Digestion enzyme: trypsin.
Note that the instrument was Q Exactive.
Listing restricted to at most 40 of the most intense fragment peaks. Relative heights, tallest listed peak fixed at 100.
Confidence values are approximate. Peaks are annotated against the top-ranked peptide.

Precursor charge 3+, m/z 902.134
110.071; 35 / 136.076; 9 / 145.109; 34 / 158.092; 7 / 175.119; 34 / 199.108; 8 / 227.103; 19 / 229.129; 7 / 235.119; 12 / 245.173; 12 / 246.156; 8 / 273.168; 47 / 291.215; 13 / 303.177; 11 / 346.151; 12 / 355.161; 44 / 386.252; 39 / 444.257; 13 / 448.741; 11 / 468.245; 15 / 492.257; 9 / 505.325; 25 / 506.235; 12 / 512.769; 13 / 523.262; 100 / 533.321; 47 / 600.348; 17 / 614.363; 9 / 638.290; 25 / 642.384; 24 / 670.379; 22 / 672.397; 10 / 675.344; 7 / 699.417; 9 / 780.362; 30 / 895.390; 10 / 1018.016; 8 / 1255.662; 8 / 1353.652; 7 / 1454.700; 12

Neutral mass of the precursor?
Evaluating 3 × (m/z − 1.00728) gives 2703.380 Da.

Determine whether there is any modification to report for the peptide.
Yes, modified as follows: an iTRAQ 4-plex tag on the N-terminus, an iTRAQ 4-plex tag on K12 and deamidation on N17.

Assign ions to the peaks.
- 175.119: y1
- 246.156: y2
- 523.262: y4
- 638.290: y5
- 780.362: y7
- 895.390: y8
- 1353.652: y11
- 1454.700: y12
- 1018.016: y17^2+
- 273.168: b1
- 386.252: b2
- 533.321: b3
- 670.379: b4
- 448.741: b6^2+
- 512.769: b7^2+
- 158.092: y1-NH3
- 229.129: y2-NH3
- 506.235: y4-NH3
- 245.173: a1
- 505.325: a3
- 642.384: a4
- 199.108: int. PE-CO
- 227.103: int. PE
- 235.119: int. HP
- 355.161: int. PEQ
- 468.245: int. PEQL
- 110.071: imm(H)
- 136.076: imm(Y)
- 145.109: intact tag

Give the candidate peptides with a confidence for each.
1. [+144.1021]-QLFHPEQLITGK[+144.1021]EDAAN[+0.9840]NYAR - 99%

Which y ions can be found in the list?
y1, y2, y4, y5, y7, y8, y11, y12 and y17.

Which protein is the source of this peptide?
Tubulin alpha-1A chain (Tuba1a, P68369), residues 85 to 105; it is shared, with other genes numbering 6.